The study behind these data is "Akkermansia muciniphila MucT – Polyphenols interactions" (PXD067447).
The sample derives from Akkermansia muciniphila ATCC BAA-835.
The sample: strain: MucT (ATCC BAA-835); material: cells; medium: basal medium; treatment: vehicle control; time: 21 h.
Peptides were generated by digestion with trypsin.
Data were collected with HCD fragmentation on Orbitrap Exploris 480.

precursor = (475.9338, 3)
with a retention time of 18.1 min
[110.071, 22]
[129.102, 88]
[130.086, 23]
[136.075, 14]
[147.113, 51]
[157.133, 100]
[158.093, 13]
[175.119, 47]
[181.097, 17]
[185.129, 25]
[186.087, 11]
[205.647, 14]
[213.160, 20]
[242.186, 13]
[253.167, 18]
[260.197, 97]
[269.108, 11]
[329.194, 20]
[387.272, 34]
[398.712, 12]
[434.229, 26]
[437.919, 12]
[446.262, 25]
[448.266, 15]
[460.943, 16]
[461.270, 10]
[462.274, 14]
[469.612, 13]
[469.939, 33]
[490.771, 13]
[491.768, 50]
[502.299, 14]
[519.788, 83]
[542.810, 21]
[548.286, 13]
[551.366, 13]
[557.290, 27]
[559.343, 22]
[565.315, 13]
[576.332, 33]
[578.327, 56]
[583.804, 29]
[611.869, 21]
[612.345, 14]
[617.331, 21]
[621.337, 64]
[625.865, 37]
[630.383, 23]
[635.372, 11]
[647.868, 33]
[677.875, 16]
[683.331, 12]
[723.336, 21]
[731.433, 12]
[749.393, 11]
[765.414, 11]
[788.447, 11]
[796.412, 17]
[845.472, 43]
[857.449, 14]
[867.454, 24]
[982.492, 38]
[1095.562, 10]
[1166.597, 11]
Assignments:
| m/z | ion |
|---|---|
| 147.113 | y(1) |
| 260.197 | y(2) |
| 446.262 | y(4) |
| 559.343 | y(5) |
| 630.383 | y(6) |
| 731.433 | y(7) |
| 788.447 | y(8) |
| 845.472 | y(9) |
| 491.768 | y(10)(2+) |
| 557.290 | y(11)(2+) |
| 621.337 | y(12)(2+) |
| 677.875 | y(13)(2+) |
| 185.129 | b(2) |
| 796.412 | b(8) |
| 398.712 | b(8)(2+) |
| 867.454 | b(9) |
| 434.229 | b(9)(2+) |
| 490.771 | b(10)(2+) |
| 1166.597 | b(12) |
| 583.804 | b(12)(2+) |
| 129.102 | y(1)-H2O |
| 130.086 | y(1)-NH3 |
| 242.186 | y(2)-H2O |
| 1095.562 | y(11)-H2O |
| 548.286 | y(11)-H2O(2+) |
| 157.133 | a(2) |
| 269.108 | MH internal |
| 110.071 | H immonium |
Peptide candidates:
1. ALKMHGGTALADLK (0.99)
Molecular formula: C62H108N18O18S | Explained intensity: 52% | Cleavages seen: 12 of 13 | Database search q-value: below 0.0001 | Organism: Akkermansia muciniphila | Observed mass: 1424.780 Da | Order not shown by the fragments: A11-D12